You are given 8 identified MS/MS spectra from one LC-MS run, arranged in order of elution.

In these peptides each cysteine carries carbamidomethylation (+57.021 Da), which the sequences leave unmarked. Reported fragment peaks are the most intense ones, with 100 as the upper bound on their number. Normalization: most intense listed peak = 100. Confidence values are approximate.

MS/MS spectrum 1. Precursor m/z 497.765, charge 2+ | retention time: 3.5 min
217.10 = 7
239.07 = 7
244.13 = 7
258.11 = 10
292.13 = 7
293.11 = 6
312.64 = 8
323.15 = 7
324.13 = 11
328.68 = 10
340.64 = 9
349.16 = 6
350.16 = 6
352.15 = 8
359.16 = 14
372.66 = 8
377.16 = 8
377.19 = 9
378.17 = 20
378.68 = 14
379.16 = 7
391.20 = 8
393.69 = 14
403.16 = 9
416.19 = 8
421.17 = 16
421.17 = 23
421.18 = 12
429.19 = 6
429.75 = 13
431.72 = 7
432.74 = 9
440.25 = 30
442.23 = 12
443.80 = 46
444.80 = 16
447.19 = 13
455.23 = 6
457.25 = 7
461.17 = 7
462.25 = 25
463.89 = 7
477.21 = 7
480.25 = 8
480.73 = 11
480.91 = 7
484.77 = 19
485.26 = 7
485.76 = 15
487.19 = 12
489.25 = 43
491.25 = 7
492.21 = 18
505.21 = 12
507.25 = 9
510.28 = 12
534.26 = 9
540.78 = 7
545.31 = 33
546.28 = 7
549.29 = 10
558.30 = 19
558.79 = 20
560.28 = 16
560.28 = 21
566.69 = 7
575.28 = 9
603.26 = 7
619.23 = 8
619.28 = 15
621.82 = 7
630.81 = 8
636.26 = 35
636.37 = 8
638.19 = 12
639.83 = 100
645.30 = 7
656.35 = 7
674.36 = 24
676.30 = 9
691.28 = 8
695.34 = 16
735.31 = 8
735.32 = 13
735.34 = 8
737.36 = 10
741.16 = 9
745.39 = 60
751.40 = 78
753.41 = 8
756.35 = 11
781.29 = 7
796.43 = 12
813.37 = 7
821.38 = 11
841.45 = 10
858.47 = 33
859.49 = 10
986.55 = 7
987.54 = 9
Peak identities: 636.37 y5 | 751.40 y6 +D | 440.25 y7++ +K | 244.13 b2 +DK | 359.16 b3 +D | 636.26 b5 +NY | 735.32 b6 +V | 619.23 b5-NH3 | 416.19 b7-NH3++ | 489.25 p-NH3++
Candidate sequences: {"DKDNYVIK": 0.95}
Explained intensity: 17%; Backbone bonds with an ion: 5 of 7; From protein: Ig domain protein (Cthe_2348, A3DHX1)

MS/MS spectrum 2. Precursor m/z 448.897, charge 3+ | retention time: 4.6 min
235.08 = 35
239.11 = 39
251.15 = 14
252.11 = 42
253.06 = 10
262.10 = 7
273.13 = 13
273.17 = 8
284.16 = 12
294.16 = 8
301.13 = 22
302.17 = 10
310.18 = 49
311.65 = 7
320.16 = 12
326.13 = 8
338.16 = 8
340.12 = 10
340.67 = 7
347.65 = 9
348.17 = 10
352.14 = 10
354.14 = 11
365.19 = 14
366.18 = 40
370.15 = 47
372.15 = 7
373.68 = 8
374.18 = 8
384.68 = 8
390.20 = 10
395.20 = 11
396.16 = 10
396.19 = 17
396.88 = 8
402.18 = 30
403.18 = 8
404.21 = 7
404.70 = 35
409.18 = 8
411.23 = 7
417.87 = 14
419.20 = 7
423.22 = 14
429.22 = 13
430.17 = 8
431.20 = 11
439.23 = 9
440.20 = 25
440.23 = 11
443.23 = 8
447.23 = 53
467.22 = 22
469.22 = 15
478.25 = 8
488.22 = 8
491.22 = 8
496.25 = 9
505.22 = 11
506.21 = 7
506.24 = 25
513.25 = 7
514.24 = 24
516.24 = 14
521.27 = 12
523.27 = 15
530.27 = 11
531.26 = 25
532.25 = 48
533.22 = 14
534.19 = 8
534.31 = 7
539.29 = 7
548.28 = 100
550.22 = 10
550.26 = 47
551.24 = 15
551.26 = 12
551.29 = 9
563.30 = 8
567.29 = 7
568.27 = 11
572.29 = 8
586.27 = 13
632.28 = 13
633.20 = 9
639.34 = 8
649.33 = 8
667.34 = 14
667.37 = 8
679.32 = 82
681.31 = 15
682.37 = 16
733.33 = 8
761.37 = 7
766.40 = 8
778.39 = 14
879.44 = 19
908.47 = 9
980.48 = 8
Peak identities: 310.18 y2 +YK | 447.23 y3 +H | 548.28 y4 +T | 679.32 y5 +M | 778.39 y6 +V | 879.44 y7 +T | 440.23 y7++ | 980.48 y8 +T | 252.11 b2 +NH | 365.19 b3 +I | 567.29 b5 +TT | 429.22 y3-H2O | 530.27 y4-H2O | 531.26 y4-NH3 | 761.37 y6-NH3 | 235.08 b2-NH3 | 348.17 b3-NH3 | 550.26 b5-NH3 | 649.33 b6-NH3 | 390.20 b7-H2O++ | 539.29 a5 | 443.23 p-NH3+++ | 352.14 internal MTH-H2O | 370.15 internal MTH | 402.18 internal THY | 469.22 internal VMTH | 533.22 internal MTHY
Candidate sequences: {"NHITTVMTHYK": 0.99}
Explained intensity: 43%; Backbone bonds with an ion: 8 of 10; From protein: Endo-1,4-beta-xylanase Z (xynZ, P10478)

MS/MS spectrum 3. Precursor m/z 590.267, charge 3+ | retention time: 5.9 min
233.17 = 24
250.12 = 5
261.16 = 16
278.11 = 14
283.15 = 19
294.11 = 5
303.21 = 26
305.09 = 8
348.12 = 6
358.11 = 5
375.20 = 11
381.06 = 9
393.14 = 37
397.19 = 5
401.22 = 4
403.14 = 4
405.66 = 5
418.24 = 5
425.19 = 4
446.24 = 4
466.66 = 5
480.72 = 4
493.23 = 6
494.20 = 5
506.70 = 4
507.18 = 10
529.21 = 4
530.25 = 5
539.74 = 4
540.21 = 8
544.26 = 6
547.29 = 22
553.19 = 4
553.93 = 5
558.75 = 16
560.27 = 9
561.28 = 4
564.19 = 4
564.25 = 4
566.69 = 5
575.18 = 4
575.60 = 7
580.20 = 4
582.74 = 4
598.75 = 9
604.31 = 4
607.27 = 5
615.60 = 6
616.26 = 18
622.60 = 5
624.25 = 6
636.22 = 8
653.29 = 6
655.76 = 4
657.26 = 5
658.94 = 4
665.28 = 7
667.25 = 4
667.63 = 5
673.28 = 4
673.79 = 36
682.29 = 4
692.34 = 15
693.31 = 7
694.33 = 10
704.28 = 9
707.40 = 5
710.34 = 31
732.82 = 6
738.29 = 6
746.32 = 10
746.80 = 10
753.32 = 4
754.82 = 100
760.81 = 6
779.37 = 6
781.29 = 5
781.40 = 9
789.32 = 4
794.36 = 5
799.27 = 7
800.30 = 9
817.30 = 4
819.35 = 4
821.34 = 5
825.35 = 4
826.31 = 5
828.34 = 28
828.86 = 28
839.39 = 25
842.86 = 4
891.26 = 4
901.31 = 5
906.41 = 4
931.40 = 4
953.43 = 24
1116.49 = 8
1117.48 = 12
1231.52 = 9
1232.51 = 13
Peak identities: 303.21 y2 +RK | 418.24 y3 +D | 547.29 y4 +E | 710.34 y5 +Y | 839.39 y6 +E | 953.43 y7 +N | 1116.49 y8 +Y | 558.75 y8++ | 1231.52 y9 +D | 616.26 y9++ | 673.28 y10++ +N | 754.82 y11++ +Y | 828.34 y12++ +F | 261.16 b2 +LF | 653.29 b5 +YND | 401.22 y3-NH3 | 530.25 y4-NH3 | 692.34 y5-H2O | 693.31 y5-NH3 | 746.32 y11-NH3++ | 819.35 y12-H2O++ | 233.17 a2 | 278.11 internal YN | 393.14 internal YND | 507.18 internal NDYN | 540.21 internal FYND
Candidate sequences: {"LFYNDYNEYEDRK": 0.99}
Explained intensity: 49%; Backbone bonds with an ion: 11 of 12; From protein: Beta-xylanase (Cthe_1838, A3DGI0)

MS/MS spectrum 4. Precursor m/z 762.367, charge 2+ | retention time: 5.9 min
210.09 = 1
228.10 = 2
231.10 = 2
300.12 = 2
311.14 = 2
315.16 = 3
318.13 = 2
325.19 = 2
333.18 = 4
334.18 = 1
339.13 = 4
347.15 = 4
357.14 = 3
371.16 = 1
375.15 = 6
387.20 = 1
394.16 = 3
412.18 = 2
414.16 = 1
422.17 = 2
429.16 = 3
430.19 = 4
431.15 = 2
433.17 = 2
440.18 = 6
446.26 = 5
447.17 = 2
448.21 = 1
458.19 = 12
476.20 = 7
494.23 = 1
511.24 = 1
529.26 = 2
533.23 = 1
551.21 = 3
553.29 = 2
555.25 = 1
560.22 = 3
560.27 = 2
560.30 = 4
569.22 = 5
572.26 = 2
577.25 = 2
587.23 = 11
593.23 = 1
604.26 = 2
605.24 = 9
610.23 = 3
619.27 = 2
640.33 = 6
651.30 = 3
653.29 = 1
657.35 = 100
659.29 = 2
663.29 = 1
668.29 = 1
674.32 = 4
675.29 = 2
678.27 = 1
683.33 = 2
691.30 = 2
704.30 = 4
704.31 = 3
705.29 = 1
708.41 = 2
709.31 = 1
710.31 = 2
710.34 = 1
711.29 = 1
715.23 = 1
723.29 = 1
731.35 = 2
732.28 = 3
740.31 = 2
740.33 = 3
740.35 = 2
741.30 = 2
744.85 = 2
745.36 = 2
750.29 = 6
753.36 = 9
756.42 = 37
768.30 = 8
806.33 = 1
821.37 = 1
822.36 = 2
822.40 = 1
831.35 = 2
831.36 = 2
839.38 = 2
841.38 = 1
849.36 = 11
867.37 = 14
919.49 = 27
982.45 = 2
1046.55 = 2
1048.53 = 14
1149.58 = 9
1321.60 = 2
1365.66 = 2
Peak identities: 333.18 y3 +EGK | 446.26 y4 +L | 560.30 y5 +N | 657.35 y6 +P | 756.42 y7 +V | 919.49 y8 +Y | 1048.53 y9 +E | 1149.58 y10 +T | 1365.66 y12 +SE | 683.33 y12++ | 375.15 b4 | 476.20 b5 +T | 605.24 b6 +E | 768.30 b7 +Y | 867.37 b8 +V | 315.16 y3-H2O | 640.33 y6-NH3 | 674.32 y12-H2O++ | 228.10 b3-H2O | 357.14 b4-H2O | 458.19 b5-H2O | 587.23 b6-H2O | 750.29 b7-H2O | 849.36 b8-H2O | 347.15 a4 | 448.21 a5 | 577.25 a6 | 740.31 a7 | 839.38 a8 | 753.36 p-H2O++ | 231.10 internal ET | 300.12 internal TSE-H2O | 318.13 internal TSE | 394.16 internal TEY | 447.17 internal SETE
Candidate sequences: {"GTSETEYVPNLEGK": 0.99}
Explained intensity: 71%; Backbone bonds with an ion: 9 of 13; From protein: Ig domain protein (Cthe_2348, A3DHX1)

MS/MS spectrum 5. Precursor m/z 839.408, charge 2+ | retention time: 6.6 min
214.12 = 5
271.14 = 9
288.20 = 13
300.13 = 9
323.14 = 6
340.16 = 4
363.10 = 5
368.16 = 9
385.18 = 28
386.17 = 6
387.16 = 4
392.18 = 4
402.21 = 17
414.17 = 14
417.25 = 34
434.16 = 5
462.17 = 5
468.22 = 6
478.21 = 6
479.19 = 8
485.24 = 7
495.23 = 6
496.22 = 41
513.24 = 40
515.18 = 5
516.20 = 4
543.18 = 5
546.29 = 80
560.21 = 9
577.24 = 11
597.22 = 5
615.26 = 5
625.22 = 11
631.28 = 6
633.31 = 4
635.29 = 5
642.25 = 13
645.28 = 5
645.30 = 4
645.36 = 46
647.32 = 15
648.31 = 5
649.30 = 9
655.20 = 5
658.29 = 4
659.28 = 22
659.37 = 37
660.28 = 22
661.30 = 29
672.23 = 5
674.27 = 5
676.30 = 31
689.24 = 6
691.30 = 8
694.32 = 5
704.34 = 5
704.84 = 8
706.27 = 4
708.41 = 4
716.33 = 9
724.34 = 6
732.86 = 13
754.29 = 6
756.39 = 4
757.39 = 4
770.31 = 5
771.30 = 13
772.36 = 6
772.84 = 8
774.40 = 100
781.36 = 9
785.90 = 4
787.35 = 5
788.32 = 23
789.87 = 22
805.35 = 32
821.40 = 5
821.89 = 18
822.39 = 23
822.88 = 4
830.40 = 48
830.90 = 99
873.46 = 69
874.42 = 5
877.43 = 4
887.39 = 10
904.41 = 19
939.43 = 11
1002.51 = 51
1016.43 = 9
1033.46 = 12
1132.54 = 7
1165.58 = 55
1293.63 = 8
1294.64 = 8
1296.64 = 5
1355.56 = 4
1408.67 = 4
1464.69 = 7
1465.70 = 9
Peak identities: 288.20 y2 +IR | 417.25 y3 +E | 546.29 y4 +E | 645.36 y5 +V | 774.40 y6 +E | 873.46 y7 +V | 1002.51 y8 +E | 1165.58 y9 +Y | 1293.63 y10 +Q | 647.32 y10++ | 704.34 y11++ +N | 1464.69 y12 +G | 732.86 y12++ | 789.87 y13++ +N | 214.12 b2 +VN | 271.14 b3 +G | 385.18 b4 +N | 513.24 b5 +Q | 676.30 b6 +Y | 805.35 b7 +E | 904.41 b8 +V | 1033.46 b9 +E | 1132.54 b10 +V | 756.39 y6-H2O | 724.34 y12-NH3++ | 781.36 y13-NH3++ | 368.16 b4-NH3 | 495.23 b5-H2O | 496.22 b5-NH3 | 658.29 b6-H2O | 659.28 b6-NH3 | 787.35 b7-H2O | 788.32 b7-NH3 | 887.39 b8-NH3 | 1016.43 b9-NH3 | 485.24 a5 | 648.31 a6 | 830.40 p-H2O++ | 830.90 p-NH3++ | 300.13 internal GNQ | 392.18 internal YEV | 414.17 internal NGNQ | 704.84 y11++ M+1 | 1294.64 y10 M+1 | 1465.70 y12 M+1
Candidate sequences: {"VNGNQYEVEVEEIR": 0.99}
Explained intensity: 71%; Backbone bonds with an ion: 12 of 13; From protein: Biotin/lipoyl attachment domain-containing protein (Cthe_0700, A3DDA6)

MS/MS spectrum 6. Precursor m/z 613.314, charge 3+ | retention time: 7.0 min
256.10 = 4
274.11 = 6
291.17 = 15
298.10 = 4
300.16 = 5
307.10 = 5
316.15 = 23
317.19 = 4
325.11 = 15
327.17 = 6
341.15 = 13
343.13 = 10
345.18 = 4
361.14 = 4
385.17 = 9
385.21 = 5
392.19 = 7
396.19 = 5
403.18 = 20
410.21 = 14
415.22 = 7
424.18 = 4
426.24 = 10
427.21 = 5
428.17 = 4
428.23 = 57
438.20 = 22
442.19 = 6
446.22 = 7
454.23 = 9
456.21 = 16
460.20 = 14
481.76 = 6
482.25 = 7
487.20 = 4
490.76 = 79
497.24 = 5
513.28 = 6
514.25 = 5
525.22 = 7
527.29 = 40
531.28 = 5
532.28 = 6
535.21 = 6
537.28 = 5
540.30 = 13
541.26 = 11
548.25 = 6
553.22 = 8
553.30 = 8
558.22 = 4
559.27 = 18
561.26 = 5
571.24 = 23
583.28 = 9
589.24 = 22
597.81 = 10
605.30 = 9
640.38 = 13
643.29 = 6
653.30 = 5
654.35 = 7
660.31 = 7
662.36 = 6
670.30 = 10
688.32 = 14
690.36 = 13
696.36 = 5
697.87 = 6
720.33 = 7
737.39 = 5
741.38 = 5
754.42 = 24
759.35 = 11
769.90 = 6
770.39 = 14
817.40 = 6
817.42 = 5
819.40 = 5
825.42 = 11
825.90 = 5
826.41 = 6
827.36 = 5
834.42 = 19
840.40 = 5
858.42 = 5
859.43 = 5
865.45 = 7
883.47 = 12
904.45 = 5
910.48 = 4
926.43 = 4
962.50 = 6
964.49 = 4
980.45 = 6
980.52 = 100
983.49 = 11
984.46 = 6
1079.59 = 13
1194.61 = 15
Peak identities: 865.45 y7 | 541.26 y9++ +SE | 1194.61 y10 +I | 597.81 y10++ | 654.35 y11++ +I | 769.90 y14++ +SSG | 537.28 y15+++ +A | 300.16 b3 +IDA | 456.21 b5-H2O
Candidate sequences: {"IDASSGIISEYIPDTTR": 0.90}
Explained intensity: 7%; Backbone bonds with an ion: 6 of 16; From protein: Ricin B lectin (Cthe_0661, A3DD67)

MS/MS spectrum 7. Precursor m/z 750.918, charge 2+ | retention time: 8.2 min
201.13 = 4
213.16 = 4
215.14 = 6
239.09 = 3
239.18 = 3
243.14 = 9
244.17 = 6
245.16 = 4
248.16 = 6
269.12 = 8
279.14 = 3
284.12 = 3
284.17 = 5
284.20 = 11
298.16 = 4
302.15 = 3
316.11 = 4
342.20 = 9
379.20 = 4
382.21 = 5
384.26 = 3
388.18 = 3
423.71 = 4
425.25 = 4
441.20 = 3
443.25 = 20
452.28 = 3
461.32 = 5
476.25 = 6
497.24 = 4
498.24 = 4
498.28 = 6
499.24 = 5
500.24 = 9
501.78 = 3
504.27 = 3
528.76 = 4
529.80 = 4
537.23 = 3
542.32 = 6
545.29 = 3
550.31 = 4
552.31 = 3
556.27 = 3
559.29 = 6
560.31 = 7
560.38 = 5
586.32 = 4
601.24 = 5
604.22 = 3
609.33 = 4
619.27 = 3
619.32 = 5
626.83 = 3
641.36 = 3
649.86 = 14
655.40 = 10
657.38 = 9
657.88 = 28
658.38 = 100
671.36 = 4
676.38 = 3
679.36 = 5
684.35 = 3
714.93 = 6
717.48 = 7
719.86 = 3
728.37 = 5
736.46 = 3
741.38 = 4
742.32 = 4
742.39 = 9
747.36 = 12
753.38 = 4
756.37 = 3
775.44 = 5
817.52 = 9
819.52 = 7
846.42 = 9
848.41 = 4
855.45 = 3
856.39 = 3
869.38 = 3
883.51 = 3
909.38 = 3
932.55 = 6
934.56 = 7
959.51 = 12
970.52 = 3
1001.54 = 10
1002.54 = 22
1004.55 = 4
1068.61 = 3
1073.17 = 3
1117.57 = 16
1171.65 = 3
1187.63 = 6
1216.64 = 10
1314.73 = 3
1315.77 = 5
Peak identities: 504.27 y5 | 747.36 y7 +EN | 846.42 y8 +V | 959.51 y9 +L | 529.80 y10++ +V | 1187.63 y11 +E | 201.13 b2 +TV | 443.25 b4 +IE | 542.32 b5 +V | 655.40 b6 +L | 883.51 b8 +VE | 425.25 b4-H2O | 736.46 b7-H2O
Candidate sequences: {"TVIEVLVENGNVSK": 0.90}
Explained intensity: 14%; Backbone bonds with an ion: 8 of 13; From protein: Ig domain protein (Cthe_2348, A3DHX1)

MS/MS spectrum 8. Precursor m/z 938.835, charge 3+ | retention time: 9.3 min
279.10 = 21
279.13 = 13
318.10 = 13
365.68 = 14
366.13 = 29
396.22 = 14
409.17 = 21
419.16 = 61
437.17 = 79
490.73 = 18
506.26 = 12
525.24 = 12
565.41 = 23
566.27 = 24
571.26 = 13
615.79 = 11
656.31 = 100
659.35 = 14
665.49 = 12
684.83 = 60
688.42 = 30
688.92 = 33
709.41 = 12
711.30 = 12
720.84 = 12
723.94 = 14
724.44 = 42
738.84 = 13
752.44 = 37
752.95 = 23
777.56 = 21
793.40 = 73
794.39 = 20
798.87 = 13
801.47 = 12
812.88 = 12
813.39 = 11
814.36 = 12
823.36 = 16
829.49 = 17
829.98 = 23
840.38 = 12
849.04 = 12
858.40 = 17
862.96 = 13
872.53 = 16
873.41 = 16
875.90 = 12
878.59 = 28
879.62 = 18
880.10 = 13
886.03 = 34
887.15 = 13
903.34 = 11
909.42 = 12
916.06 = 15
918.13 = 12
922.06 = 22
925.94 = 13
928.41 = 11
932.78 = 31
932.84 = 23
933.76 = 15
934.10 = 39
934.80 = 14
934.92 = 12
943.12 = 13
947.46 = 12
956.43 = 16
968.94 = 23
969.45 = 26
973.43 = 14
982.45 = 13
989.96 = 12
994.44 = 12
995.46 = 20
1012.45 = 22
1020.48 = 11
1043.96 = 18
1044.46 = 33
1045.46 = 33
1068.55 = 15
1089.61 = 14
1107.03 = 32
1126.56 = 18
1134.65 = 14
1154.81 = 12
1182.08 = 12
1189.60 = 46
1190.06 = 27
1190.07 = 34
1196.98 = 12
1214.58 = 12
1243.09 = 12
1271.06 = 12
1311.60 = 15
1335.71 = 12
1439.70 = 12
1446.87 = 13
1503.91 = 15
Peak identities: 858.40 y7 | 973.43 y8 +D | 1044.46 y9 +A | 1214.58 y11 +GI | 1311.60 y12 +P | 656.31 y12++ | 684.83 y13++ +G | 1439.70 y14 +A | 812.88 y16++ +NA | 1182.08 y23++ | 565.41 b5 | 777.56 b7 +IV | 688.42 b13++ | 1446.87 b14 +A | 723.94 b14++ | 1503.91 b15 +G | 752.44 b15++ | 829.49 b17++ +PG | 886.03 b18++ +I | 840.38 y7-H2O | 932.84 p-H2O+++ | 688.92 b13++ M+1 | 829.98 b17++ M+1 | 1045.46 y9 M+1
Candidate sequences: {"IKPLIIVTPNTNAAGPGIADGYENFTK": 0.99}
Explained intensity: 30%; Backbone bonds with an ion: 12 of 26; From protein: Endo-1,4-beta-xylanase Z (xynZ, P10478)

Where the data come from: Organism: Acetivibrio thermocellus DSM 2360. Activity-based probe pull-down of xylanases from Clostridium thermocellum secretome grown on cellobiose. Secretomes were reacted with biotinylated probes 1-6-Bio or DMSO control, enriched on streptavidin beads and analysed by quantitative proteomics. Sample conditions: strain: DSM 2360; material: secretome; medium: MTC medium with cellobiose. Proteins were cut into peptides with trypsin. Spectrometer: timsTOF HT.